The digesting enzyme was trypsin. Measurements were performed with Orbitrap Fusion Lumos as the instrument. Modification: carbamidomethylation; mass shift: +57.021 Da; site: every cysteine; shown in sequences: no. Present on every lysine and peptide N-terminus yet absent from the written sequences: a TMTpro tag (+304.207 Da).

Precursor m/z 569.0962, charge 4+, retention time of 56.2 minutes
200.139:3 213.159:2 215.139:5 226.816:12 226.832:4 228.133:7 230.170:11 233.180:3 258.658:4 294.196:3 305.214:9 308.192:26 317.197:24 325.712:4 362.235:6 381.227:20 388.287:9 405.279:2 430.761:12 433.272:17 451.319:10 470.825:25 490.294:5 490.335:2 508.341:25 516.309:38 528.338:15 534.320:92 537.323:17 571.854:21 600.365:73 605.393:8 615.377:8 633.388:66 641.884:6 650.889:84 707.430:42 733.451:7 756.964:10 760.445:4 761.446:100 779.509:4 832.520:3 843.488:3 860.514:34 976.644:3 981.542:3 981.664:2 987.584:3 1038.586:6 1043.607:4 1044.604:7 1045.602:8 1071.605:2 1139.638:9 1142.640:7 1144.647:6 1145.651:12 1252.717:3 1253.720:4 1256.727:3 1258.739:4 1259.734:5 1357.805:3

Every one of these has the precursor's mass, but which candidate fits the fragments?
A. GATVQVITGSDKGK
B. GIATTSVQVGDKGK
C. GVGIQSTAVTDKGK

Answer: A
b and y ion matches: 15 for A, 6 for B and 5 for C.

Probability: 99%
Peak annotations:
| m/z | ion |
|---|---|
| 451.319 | y1 |
| 508.341 | y2 |
| 470.825 | y3^2 |
| 528.338 | y4^2 |
| 571.854 | y5^2 |
| 600.365 | y6^2 |
| 650.889 | y7^2 |
| 707.430 | y8^2 |
| 756.964 | y9^2 |
| 362.235 | b1 |
| 433.272 | b2 |
| 534.320 | b3 |
| 633.388 | b4 |
| 761.446 | b5 |
| 860.514 | b6 |
| 641.884 | y7-H2O^2 |
| 516.309 | b3-H2O |
| 615.377 | b4-H2O |
| 843.488 | b6-NH3 |
| 405.279 | a2 |
| 605.393 | a4 |
| 733.451 | a5 |
| 832.520 | a6 |
| 200.139 | int. VQ-CO |
| 213.159 | int. VI |
| 215.139 | int. IT |
| 228.133 | int. VQ |
| 305.214 | cleaved tag |